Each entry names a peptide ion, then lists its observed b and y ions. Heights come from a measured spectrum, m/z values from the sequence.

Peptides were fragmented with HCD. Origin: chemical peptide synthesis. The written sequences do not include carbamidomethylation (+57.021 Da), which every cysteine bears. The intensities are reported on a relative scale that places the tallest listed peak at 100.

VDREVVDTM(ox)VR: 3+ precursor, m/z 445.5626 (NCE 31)
x=175.12 | h=15 | assignment=y1 / x=215.10 | h=8 | assignment=b2 / x=250.63 | h=7 | assignment=b4^2+ / x=261.64 | h=6 | assignment=y4^2+ / x=274.19 | h=18 | assignment=y2 / x=300.16 | h=8 | assignment=b5^2+ /
x=319.15 | h=1 | assignment=y5^2+ / x=371.20 | h=7 | assignment=b3 / x=421.22 | h=16 | assignment=y3 / x=500.25 | h=46 | assignment=b4 / x=522.27 | h=31 | assignment=y4 / x=560.79 | h=5 | assignment=y9^2+ /
x=599.31 | h=100 | assignment=b5 / x=618.31 | h=16 | assignment=y10^2+ / x=637.30 | h=56 | assignment=y5 / x=698.38 | h=8 | assignment=b6 / x=736.37 | h=7 | assignment=y6 / x=813.41 | h=6 | assignment=b7

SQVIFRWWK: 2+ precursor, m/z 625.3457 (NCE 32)
x=147.11 | h=12 | assignment=y1 / x=216.10 | h=100 | assignment=b2 / x=315.17 | h=30 | assignment=b3 / x=333.19 | h=7 | assignment=y2 / x=428.25 | h=2 | assignment=b4 / x=468.27 | h=3 | assignment=y6^2+ /
x=517.80 | h=10 | assignment=y7^2+ / x=519.27 | h=4 | assignment=y3 / x=581.83 | h=3 | assignment=y8^2+ / x=675.37 | h=8 | assignment=y4 / x=731.42 | h=8 | assignment=b6 / x=822.44 | h=29 | assignment=y5 /
x=917.50 | h=9 | assignment=b7 / x=935.53 | h=43 | assignment=y6 / x=1034.59 | h=40 | assignment=y7 / x=1103.58 | h=6 | assignment=b8

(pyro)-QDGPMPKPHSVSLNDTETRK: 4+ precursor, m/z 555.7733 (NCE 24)
x=147.11 | h=2 | assignment=y1 / x=202.63 | h=4 | assignment=y3^2+ / x=227.07 | h=3 | assignment=b2 / x=267.16 | h=2 | assignment=y4^2+ / x=317.68 | h=67 | assignment=y5^2+ / x=375.19 | h=8 | assignment=y6^2+ /
x=381.14 | h=19 | assignment=b4 / x=404.26 | h=20 | assignment=y3 / x=432.21 | h=5 | assignment=y7^2+ / x=486.22 | h=15 | assignment=b9^2+ / x=488.76 | h=2 | assignment=y8^2+ / x=491.24 | h=2 | assignment=b14^3+ /
x=495.25 | h=10 | assignment=y13^3+ / x=512.18 | h=6 | assignment=b5 / x=529.58 | h=3 | assignment=b15^3+ / x=529.74 | h=11 | assignment=b10^2+ / x=532.27 | h=13 | assignment=y9^2+ / x=533.30 | h=31 | assignment=y4 /
x=537.95 | h=6 | assignment=y14^3+ / x=563.26 | h=5 | assignment=b16^3+ / x=570.30 | h=100 | assignment=y15^3+ / x=579.27 | h=6 | assignment=b11^2+ / x=581.81 | h=9 | assignment=y10^2+ / x=613.98 | h=11 | assignment=y16^3+ /
x=622.79 | h=17 | assignment=b12^2+ / x=625.32 | h=34 | assignment=y11^2+ / x=634.35 | h=14 | assignment=y5 / x=646.34 | h=6 | assignment=y17^3+ / x=665.34 | h=5 | assignment=y18^3+ / x=679.33 | h=7 | assignment=b13^2+ /
x=691.99 | h=3 | assignment=b19^3+ / x=693.85 | h=6 | assignment=y12^2+ / x=736.35 | h=12 | assignment=b14^2+ / x=742.38 | h=17 | assignment=y13^2+ / x=749.38 | h=7 | assignment=y6 / x=793.87 | h=46 | assignment=b15^2+ /
x=844.39 | h=3 | assignment=b16^2+ / x=863.42 | h=3 | assignment=y7 / x=908.91 | h=2 | assignment=b17^2+

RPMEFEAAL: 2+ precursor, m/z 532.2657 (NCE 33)
x=132.10 | h=53 | assignment=y1 / x=203.14 | h=29 | assignment=y2 / x=254.16 | h=4 | assignment=b2 / x=395.68 | h=10 | assignment=b6^2+ / x=431.20 | h=9 | assignment=b7^2+ / x=466.72 | h=3 | assignment=b8^2+ /
x=514.24 | h=16 | assignment=b4 / x=661.31 | h=22 | assignment=b5 / x=790.36 | h=95 | assignment=b6 / x=861.39 | h=100 | assignment=b7 / x=932.43 | h=49 | assignment=b8

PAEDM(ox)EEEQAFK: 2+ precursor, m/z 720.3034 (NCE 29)
x=147.11 | h=43 | assignment=y1 / x=169.10 | h=100 | assignment=b2 / x=294.18 | h=58 | assignment=y2 / x=298.14 | h=55 | assignment=b3 / x=365.22 | h=38 | assignment=y3 / x=413.17 | h=63 | assignment=b4 /
x=493.28 | h=25 | assignment=y4 / x=514.22 | h=3 | assignment=y8^2+ / x=560.20 | h=12 | assignment=b5 / x=571.74 | h=7 | assignment=y9^2+ / x=622.32 | h=27 | assignment=y5 / x=636.26 | h=7 | assignment=y10^2+ /
x=671.78 | h=12 | assignment=y11^2+ / x=689.24 | h=17 | assignment=b6 / x=751.36 | h=31 | assignment=y6 / x=818.29 | h=25 | assignment=b7 / x=880.40 | h=33 | assignment=y7 / x=947.33 | h=24 | assignment=b8 /
x=1027.44 | h=48 | assignment=y8 / x=1075.39 | h=18 | assignment=b9 / x=1142.47 | h=57 | assignment=y9 / x=1146.43 | h=36 | assignment=b10 / x=1271.51 | h=81 | assignment=y10 / x=1293.49 | h=9 | assignment=b11 /
x=1342.55 | h=52 | assignment=y11

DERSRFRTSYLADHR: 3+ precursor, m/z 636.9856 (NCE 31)
x=175.12 | h=11 | assignment=y1 / x=312.18 | h=100 | assignment=y2 / x=474.24 | h=1 | assignment=b7^2+ / x=741.88 | h=11 | assignment=b12^2+ / x=754.89 | h=2 | assignment=y12^2+ / x=791.38 | h=21 | assignment=b6 /
x=799.39 | h=44 | assignment=b13^2+ / x=867.92 | h=2 | assignment=b14^2+